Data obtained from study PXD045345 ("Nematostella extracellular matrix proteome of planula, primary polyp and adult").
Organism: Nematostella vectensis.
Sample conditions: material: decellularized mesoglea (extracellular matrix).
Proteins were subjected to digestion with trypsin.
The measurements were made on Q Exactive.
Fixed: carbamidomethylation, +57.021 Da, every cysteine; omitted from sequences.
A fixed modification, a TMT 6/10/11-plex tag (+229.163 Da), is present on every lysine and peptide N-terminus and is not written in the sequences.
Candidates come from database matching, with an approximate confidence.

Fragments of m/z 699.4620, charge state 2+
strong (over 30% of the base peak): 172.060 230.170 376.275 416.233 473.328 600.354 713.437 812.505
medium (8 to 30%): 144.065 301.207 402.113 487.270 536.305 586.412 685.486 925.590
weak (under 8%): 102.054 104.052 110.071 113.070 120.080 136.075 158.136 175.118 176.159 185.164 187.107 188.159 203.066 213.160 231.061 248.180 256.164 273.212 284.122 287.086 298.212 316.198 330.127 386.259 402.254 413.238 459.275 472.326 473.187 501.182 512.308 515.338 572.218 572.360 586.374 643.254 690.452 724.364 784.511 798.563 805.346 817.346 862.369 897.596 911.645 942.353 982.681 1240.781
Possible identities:
- ADALLVIPK (99%)
Calculated mass: 1396.9059 Da; Share of listed intensity explained: 68%; Backbone bonds with an ion: 8 of 8; Protein: Uncharacterized protein (NEMVEDRAFT_v1g160314, A7RLY5); Position in protein: 443-451; Species: Nematostella vectensis; Neutral mass: 1396.909 Da
Peak labels: 376.275 (y1), 473.328 (y2), 586.412 (y3), 685.486 (y4), 798.563 (y5), 911.645 (y6), 982.681 (y7), 301.207 (b1), 416.233 (b2), 487.270 (b3), 600.354 (b4), 713.437 (b5), 812.505 (b6), 925.590 (b7), 273.212 (a1), 459.275 (a3), 572.360 (a4), 784.511 (a6), 897.596 (a7), 690.452 (prec-H2O++), 185.164 (int(LV-CO)), 213.160 (int(LV)), 298.212 (int(ALL)), 413.238 (int(DALL)), 230.170 (cleaved tag)